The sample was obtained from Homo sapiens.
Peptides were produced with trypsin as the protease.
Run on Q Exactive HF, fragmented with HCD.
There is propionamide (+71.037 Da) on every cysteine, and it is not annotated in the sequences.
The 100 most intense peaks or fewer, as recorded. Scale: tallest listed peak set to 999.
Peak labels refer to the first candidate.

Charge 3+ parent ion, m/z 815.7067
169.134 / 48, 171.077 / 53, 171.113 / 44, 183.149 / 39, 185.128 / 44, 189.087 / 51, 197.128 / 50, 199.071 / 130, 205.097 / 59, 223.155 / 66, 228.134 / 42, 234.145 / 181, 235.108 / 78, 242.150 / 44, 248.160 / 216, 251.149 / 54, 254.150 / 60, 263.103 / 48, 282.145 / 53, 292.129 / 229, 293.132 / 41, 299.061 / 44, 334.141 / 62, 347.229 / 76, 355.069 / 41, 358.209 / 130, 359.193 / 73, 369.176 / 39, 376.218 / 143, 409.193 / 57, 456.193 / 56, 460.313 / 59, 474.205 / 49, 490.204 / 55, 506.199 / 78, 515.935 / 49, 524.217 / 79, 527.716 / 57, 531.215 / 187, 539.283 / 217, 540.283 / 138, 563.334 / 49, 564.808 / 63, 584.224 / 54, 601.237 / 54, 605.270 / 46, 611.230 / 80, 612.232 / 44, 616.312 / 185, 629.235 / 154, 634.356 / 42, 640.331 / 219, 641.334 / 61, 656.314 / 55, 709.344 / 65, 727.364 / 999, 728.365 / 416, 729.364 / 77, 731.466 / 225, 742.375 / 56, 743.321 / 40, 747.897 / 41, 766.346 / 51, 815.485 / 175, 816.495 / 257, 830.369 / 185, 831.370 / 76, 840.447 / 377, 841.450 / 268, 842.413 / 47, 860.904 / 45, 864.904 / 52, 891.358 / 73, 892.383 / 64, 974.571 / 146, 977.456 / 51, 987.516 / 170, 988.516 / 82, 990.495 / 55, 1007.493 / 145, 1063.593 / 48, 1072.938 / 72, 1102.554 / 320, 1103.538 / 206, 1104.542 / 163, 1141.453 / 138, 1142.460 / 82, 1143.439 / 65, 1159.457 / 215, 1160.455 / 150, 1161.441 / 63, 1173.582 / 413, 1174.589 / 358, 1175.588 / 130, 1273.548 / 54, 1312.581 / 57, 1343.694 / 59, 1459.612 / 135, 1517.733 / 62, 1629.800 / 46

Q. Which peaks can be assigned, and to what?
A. [(171.077, "internal ST-H2O"), (171.113, "internal GI"), (185.128, "internal IA"), (189.087, "internal ST"), (205.097, "b2"), (235.108, "internal DF-CO"), (242.150, "internal GIA"), (248.160, "y2"), (263.103, "internal DF"), (292.129, "b3"), (293.132, "b3 M+1"), (334.141, "internal ADF"), (358.209, "y3-H2O"), (359.193, "y3-NH3"), (376.218, "y3"), (474.205, "internal CPTT"), (539.283, "y4"), (540.283, "y4 M+1"), (611.230, "b5-H2O"), (612.232, "b5-H2O M+1"), (629.235, "b5"), (640.331, "y5"), (641.334, "y5 M+1"), (727.364, "y6"), (728.365, "y6 M+1"), (729.364, "y6 M+2"), (840.447, "y7"), (841.450, "y7 M+1"), (987.516, "y8"), (988.516, "y8 M+1"), (1102.554, "y9"), (1141.453, "b10-H2O"), (1142.460, "b10-H2O M+1"), (1159.457, "b10"), (1160.455, "b10 M+1"), (1173.582, "y10"), (1174.589, "y10 M+1"), (1175.588, "y10 M+2"), (1343.694, "y12"), (1517.733, "y13")]

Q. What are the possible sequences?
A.
  FGSYCPTTCGIADFLSTYQTK (secure, 99%)